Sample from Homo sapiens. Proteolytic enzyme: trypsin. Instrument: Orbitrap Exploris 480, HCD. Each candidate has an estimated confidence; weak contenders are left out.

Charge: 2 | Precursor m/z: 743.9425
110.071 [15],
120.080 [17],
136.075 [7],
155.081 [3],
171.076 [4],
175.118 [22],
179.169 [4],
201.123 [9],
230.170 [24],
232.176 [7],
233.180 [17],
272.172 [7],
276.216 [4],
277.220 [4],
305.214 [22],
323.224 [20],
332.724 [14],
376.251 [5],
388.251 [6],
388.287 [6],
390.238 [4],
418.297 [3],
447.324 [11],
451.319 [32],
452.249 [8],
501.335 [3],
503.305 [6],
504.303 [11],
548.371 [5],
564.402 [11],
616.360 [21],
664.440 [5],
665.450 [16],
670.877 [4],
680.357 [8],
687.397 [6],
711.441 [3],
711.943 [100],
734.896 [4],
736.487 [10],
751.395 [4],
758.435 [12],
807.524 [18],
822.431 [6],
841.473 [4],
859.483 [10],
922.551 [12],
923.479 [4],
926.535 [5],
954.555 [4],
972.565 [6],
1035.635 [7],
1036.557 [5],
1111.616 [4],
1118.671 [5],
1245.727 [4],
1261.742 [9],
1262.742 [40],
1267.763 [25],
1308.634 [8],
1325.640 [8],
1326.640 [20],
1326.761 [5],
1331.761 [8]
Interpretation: (tmtpro)-M(ox)IDAATLK(tmtpro) (very strong, 99%)
Modifications: a TMTpro tag on the N-terminus, oxidation on M1 and a TMTpro tag on K8; Elemental formula: C53[13C]14H117N11[15N]4O19S; Share of listed intensity explained: 45%; Backbone bonds with an ion: 7 of 7; Termini: one end was not made by the enzyme; Order taken from the database: none
Marked peaks: precursor-CH4SO²⁺ 711.943; y1 451.319; whole tag 305.214; b3-CH4SO 616.360; y5 807.524; y3 665.450; b5-CH4SO 758.435; y6 922.551; y2 564.402; b6-CH4SO 859.483; y4 736.487; b3 680.357; b1 452.249; y7 1035.635; b4-CH4SO 687.397; b5 822.431; b7-CH4SO 972.565; b7 1036.557; b4 751.395; b6 923.479; b2-CH4SO 501.335